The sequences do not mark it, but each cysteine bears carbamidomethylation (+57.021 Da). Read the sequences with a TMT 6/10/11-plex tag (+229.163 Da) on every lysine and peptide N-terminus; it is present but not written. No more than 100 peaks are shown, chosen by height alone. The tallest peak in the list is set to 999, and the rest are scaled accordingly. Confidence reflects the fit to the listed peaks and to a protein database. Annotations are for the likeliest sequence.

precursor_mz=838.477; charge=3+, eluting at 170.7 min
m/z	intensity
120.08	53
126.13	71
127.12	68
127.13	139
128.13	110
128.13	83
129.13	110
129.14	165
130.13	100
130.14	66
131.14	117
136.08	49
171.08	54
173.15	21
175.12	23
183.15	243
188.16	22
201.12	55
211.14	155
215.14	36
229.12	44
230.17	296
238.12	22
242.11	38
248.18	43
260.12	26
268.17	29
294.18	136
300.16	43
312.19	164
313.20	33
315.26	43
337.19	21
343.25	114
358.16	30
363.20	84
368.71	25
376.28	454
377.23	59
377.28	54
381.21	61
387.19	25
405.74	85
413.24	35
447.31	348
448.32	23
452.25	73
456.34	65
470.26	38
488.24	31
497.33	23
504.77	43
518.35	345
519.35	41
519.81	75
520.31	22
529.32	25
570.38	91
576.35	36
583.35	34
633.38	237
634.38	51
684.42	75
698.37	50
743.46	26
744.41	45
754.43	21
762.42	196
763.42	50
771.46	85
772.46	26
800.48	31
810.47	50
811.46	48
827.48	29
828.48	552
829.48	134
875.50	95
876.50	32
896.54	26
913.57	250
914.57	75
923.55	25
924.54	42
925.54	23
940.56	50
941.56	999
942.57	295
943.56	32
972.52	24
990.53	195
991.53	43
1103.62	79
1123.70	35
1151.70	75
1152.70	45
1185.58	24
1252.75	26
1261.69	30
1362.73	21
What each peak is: 376.28 (y1 +K), 447.31 (y2 +A), 518.35 (y3 +A), 633.38 (y4 +D), 762.42 (y5 +E), 875.50 (y6 +L), 990.53 (y7 +D), 1103.62 (y8 +I), 1261.69 (y10 +SA), 1362.73 (y11 +T), 972.52 (y17²⁺), 343.25 (b1 +I), 456.34 (b2 +L), 570.38 (b3 +N), 684.42 (b4 +N), 771.46 (b5 +S), 828.48 (b6 +G), 941.56 (b7 +L), 1151.70 (b9 +PI), 1252.75 (b10 +T), 744.41 (y5-H2O), 754.43 (b5-NH3), 810.47 (b6-H2O), 811.46 (b6-NH3), 923.55 (b7-H2O), 924.54 (b7-NH3), 315.26 (a1), 743.46 (a5), 800.48 (a6), 913.57 (a7), 1123.70 (a9), 183.15 (internal LP-CO), 201.12 (internal ID-CO), 211.14 (internal LP), 215.14 (internal IT), 229.12 (internal ID), 242.11 (internal TSA-H2O), 260.12 (internal TSA), 268.17 (internal GLP), 294.18 (internal PIT-H2O), 300.16 (internal AID), 312.19 (internal PIT), 358.16 (internal DLE), 387.19 (internal SAID), 470.26 (internal PITSA), 583.35 (internal PITSAI), 230.17 (cleaved tag), 126.13 (reporter ion), 127.12 (reporter ion), 127.13 (reporter ion), 128.13 (reporter ion), 128.13 (reporter ion), 129.13 (reporter ion), 129.14 (reporter ion), 130.13 (reporter ion), 130.14 (reporter ion), 131.14 (reporter ion), 313.20 (internal PIT isotope), 377.28 (y1 isotope), 448.32 (y2 isotope), 519.35 (y3 isotope), 634.38 (y4 isotope), 763.42 (y5 isotope), 772.46 (b5 isotope), 829.48 (b6 isotope), 876.50 (y6 isotope), 914.57 (a7 isotope), 925.54 (b7-NH3 isotope), 942.57 (b7 isotope), 943.56 (b7 2nd isotope), 991.53 (y7 isotope), 1152.70 (b9 isotope)
Assignment: ILNNSGLPITSAIDLEDAAK, probability 99%
Elemental formula: C105[13C]8H191N25[15N]2O36
Bond coverage: 17 of 19
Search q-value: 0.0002
From protein: Succinate--CoA ligase [GDP-forming] subunit beta, mitochondrial (SUCLG2, Q96I99)
Residues: 404-423
Order taken from the database: P8-I9, S11-A12

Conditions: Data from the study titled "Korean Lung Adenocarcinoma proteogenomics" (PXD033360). Sample species: Homo sapiens. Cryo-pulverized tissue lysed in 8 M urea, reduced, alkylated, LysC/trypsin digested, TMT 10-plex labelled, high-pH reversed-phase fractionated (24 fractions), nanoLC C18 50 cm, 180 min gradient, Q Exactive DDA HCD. The protease used was trypsin. Mass spectrometer Q Exactive, fragmentation HCD.